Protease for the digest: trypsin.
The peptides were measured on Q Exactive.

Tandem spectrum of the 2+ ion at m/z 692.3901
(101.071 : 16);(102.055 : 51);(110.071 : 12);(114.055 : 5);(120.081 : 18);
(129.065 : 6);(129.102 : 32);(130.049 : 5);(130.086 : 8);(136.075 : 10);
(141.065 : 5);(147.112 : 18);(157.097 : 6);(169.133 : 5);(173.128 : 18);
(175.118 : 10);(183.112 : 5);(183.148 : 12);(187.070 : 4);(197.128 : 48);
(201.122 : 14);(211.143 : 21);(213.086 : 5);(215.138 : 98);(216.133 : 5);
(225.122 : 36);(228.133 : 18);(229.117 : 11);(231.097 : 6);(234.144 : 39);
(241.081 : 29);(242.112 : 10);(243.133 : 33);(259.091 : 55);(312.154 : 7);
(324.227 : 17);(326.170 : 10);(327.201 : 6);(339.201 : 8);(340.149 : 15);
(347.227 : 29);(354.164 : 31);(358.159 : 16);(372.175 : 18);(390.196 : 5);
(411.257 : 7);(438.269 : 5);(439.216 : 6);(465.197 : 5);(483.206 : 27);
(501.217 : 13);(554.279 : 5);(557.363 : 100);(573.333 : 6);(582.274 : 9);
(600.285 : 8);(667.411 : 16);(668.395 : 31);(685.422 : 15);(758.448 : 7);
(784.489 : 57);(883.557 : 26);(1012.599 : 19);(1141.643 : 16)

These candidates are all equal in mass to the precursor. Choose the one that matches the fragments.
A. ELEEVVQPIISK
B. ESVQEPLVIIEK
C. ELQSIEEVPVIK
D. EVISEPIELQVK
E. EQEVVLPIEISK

A. Matched b and y ions: 13 for A, 1 for B, 3 for C, 2 for D and 3 for E.

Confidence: 99%
Explained peaks: immonium Q at 101.071; a1 at 102.055; y1-H2O at 129.102; y1-NH3 at 130.086; y1 at 147.112; internal IS-CO at 173.128; internal IS-H2O at 183.112; internal PI-CO at 183.148; internal IS at 201.122; internal PI at 211.143; a2 at 215.138; y2-H2O at 216.133; b2-H2O at 225.122; internal VQ at 228.133; internal EV at 229.117; internal EE-CO at 231.097; y2 at 234.144; internal EE-H2O at 241.081; b2 at 243.133; internal EE at 259.091; internal PII at 324.227; internal VVQ at 327.201; internal QPI at 339.201; internal EEV-H2O at 340.149; y3 at 347.227; b3-H2O at 354.164; internal EEV at 358.159; b3 at 372.175; internal PIIS at 411.257; internal VQPI at 438.269; b4-H2O at 483.206; b4 at 501.217; y5 at 557.363; b5-H2O at 582.274; b5 at 600.285; y6-H2O at 667.411; y6-NH3 at 668.395; y6 at 685.422; y7 at 784.489; y8 at 883.557; y9 at 1012.599; y10 at 1141.643